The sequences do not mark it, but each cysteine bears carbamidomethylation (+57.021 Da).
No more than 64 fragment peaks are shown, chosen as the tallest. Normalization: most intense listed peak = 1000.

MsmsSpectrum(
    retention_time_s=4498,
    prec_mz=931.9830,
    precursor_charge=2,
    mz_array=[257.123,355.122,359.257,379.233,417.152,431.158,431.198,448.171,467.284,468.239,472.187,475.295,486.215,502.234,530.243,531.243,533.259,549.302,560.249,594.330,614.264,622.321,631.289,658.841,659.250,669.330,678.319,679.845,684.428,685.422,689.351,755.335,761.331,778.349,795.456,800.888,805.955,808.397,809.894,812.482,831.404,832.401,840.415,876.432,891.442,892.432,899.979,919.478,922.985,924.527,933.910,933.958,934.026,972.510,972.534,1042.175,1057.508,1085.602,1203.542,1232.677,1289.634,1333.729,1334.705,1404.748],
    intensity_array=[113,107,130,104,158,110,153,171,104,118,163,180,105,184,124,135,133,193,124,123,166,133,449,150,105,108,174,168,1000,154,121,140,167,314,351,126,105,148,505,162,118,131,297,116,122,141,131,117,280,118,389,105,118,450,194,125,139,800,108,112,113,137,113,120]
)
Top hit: IAGGCATFLCQPLDVLK, strong, 90%
Molecular formula: C82H135N21O24S2; Monoisotopic mass: 1861.9430 Da; Cleavages seen: 7 of 16; From protein: Mitochondrial dicarboxylate carrier (SLC25A10, Q9UBX3); Location: 208-224; Protein's organism: Homo sapiens; Measured neutral mass: 1861.951 Da; Cleavage: one end was not made by the enzyme
Interpreted peaks: 684.428 = y6, 812.482 = y7, 972.510 = y8, 1085.602 = y9, 1232.677 = y10, 1333.729 = y11, 1404.748 = y12, 530.243 = b6, 631.289 = b7, 778.349 = b8, 891.442 = b9, 795.456 = y7-NH3, 658.841 = y11-NH3 2+, 831.404 = y15-NH3 2+, 922.985 = parent-H2O 2+

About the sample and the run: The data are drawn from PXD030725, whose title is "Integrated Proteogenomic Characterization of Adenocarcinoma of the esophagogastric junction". The biological source of the sample is Homo sapiens. Conditions of this sample: material: esophagogastric junction tissue. Protease for the digest: trypsin. The instrument was autoflex.